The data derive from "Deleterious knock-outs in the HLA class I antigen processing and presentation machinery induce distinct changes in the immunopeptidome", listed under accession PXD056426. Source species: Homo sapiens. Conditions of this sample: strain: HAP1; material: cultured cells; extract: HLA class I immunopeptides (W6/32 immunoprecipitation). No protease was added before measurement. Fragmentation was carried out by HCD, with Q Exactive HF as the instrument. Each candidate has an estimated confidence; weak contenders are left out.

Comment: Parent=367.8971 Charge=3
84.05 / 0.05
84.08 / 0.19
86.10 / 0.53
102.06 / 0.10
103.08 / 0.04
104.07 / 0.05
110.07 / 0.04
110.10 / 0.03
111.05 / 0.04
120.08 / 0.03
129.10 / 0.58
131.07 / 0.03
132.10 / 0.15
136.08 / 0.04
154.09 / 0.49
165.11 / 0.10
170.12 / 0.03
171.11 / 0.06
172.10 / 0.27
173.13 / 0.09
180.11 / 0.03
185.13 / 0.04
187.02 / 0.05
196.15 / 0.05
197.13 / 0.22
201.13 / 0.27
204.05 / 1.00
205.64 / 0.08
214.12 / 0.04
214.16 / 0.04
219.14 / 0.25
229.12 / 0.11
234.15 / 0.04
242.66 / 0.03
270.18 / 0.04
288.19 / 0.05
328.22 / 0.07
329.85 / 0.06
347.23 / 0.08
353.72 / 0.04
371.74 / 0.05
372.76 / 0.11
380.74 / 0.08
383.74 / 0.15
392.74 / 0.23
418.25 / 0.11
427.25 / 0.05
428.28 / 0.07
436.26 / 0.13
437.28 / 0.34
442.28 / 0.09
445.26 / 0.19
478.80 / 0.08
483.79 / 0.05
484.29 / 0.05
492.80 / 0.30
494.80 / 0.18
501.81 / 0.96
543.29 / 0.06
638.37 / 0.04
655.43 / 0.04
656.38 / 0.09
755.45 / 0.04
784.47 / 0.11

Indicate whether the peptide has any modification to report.
Negative.

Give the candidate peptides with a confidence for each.
VEERKIKSL
Match confidence: 0.99

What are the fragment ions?
501.81: y8++
86.10: imm. L/I
437.28: y7++
492.80: y8-H2O++
201.13: a2+
219.14: y2+
84.08: imm. K-NH3
132.10: y1+
229.12: b2+
372.76: y6++
165.11: y3-H2O++
102.06: imm. E
442.28: b7++
347.23: y3+
428.28: y7-H2O++
543.29: internal-EERK
84.05: imm. E-H2O
755.45: b6+

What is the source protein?
SWI/SNF complex subunit SMARCC1 (SMARCC1, Q92922), residues 887 to 895 (not unique: other genes encoding it, 1).

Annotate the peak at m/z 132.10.
The peak at m/z 132.10 comes from y1+, that is, the last residue (L), charge 1+.

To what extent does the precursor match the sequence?
Calculated m/z: 367.8924; error: +12.8 ppm.